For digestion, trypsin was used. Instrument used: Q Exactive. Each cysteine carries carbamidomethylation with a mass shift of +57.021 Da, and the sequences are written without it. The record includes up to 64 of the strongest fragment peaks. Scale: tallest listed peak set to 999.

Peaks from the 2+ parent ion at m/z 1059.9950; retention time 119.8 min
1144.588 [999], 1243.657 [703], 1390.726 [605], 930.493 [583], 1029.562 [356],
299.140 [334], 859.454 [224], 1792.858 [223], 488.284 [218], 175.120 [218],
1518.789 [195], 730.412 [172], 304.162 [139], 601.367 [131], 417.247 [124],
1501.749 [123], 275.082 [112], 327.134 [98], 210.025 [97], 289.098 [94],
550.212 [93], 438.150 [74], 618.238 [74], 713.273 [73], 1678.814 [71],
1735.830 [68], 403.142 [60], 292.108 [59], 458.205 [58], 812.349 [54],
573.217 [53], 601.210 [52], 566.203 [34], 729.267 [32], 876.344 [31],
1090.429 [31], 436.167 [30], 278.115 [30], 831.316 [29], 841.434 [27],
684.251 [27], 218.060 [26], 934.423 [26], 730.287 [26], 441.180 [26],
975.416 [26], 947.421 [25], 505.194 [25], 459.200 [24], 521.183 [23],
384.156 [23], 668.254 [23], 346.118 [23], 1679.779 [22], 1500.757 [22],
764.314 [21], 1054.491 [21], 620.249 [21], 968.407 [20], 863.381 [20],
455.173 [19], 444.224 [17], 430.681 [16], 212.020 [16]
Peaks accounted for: 175.120 y1, 304.162 y2, 417.247 y3, 488.284 y4, 601.367 y5, 730.412 y6, 859.454 y7, 930.493 y8, 1029.562 y9, 1144.588 y10, 1243.657 y11, 1390.726 y12, 1518.789 y13, 1678.814 y14, 1735.830 y15, 1792.858 y16, 327.134 b2, 384.156 b3, 441.180 b4, 601.210 b5, 729.267 b6, 876.344 b7, 975.416 b8, 1090.429 b9, 841.434 y7-H2O, 1500.757 y13-H2O, 1501.749 y13-NH3, 299.140 a2, 573.217 a5, 218.060 internal GC, 275.082 internal GGC, 278.115 internal YGG, 289.098 internal CQ, 346.118 internal GCQ, 403.142 internal GGCQ, 436.167 internal CQF
Top candidate: YYGGCQFVDVAEELAIER, very strong
Mods: only the fixed ones | Elemental formula: C94H139N23O31S | Monoisotopic mass: 2117.9728 Da | Error: +1.2 ppm | Share of listed intensity explained: 86% | Backbone bonds with an ion: 16 of 17 | Neutral mass: 2117.975 Da